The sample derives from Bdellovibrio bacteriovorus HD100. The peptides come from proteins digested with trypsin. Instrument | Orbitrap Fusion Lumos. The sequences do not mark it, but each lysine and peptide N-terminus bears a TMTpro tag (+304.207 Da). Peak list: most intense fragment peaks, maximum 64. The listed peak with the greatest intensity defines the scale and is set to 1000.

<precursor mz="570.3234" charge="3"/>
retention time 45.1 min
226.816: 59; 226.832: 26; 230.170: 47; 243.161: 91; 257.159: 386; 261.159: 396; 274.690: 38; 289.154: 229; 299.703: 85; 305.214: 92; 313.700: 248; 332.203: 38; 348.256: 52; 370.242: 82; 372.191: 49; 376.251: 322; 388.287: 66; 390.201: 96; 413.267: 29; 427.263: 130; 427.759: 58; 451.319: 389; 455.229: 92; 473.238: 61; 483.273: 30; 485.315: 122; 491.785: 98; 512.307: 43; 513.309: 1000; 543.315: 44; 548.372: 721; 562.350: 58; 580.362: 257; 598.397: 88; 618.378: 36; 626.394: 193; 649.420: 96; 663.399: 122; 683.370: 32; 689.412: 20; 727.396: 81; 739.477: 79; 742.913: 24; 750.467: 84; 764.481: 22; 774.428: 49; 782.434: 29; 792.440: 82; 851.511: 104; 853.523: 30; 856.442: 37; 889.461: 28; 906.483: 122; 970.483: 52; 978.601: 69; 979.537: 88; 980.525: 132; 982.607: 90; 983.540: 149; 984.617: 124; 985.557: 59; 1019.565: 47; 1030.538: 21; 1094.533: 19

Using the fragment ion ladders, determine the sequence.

The neutral mass calculated from the precursor m/z 570.3234 and charge 3+ is 1707.948 Da.

y series, reading in from the C-terminus, initial value water plus a proton (19.018):
y1 451.319: +432.301 = K(+304.21)
y2 580.362: +129.043 = E
y3 727.396: +147.034 = M(+15.99)
y4 856.442: +129.046 = E
y5 970.483: +114.041 = N
From the final y ion to the full peptide (MH+): 738.47 = an unresolved gap

b series, reading in from the N-terminus, initial value a proton (1.007):
b1 376.251: +375.244 = A with the terminal +304.21
b2 513.309: +137.058 = H
b3 626.394: +113.085 = L/I
b4 739.477: +113.083 = L/I
b5 853.523: +114.046 = N

It matches AHILNEM(ox)EK, which is 1707.947 Da by calculation. The steps do not tell L from I, so the letters chosen there are not shown by the ladders.

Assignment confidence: very strong, 99%
Fragment annotation:
mz,ion
257.16,b2(2+)
305.21,intact tag
313.70,b3(2+)
348.26,a1
370.24,b4(2+)
376.25,b1
427.26,b5(2+)
451.32,y1
483.27,b6-NH3(2+)
485.32,a2
491.79,b6(2+)
513.31,b2
562.35,y2-H2O
580.36,y2
598.40,a3
626.39,b3
663.40,y3-CH4SO
727.40,y3
739.48,b4
792.44,y4-CH4SO
853.52,b5
856.44,y4
906.48,y5-CH4SO
970.48,y5
1019.57,y6-CH4SO